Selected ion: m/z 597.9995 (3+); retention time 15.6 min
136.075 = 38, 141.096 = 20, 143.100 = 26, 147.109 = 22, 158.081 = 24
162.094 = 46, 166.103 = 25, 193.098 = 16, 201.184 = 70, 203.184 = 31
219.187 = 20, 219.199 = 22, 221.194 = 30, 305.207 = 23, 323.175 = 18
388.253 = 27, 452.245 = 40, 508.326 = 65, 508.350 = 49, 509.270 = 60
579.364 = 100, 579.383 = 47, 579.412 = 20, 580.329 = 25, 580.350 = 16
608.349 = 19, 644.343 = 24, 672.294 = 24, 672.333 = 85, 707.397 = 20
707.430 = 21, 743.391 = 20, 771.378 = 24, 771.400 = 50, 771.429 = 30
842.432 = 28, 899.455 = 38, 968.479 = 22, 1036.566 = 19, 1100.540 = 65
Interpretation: (+304.21)-M(+15.99)GYVAGSNIAGK(+304.21)
Match confidence: 99%
Modifications: an iTRAQ 8-plex tag on the N-terminus, oxidation on M1 and an iTRAQ 8-plex tag on K12
Chemical formula: C64[13C]14H130N20[15N]2O23S
Calculated mass: 1790.9810 Da
Backbone bonds with an ion: 9 of 11
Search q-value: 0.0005
Order taken from the database: S7-N8, G11-K12
Peaks accounted for:
  672.333 b3
  1100.540 b8
  509.270 b2
  771.400 b4
  508.350 y2
  579.383 y3
  452.245 b1
  136.075 imm Y
  899.455 b6
  842.432 b5
  644.343 a3
  968.479 b7-H2O
  707.397 b4-CH4SO

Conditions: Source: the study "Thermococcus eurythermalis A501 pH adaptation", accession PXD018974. The sample was taken from Thermococcus eurythermalis. Conditions of this sample: strain: A501; material: cells; medium: Thermococcales rich medium; time: mid-exponential phase; mixed conditions: pH 4, pH 7 (control), pH 9; genome: CP008887-CP008888. Digestion: trypsin. Run on TripleTOF 5600.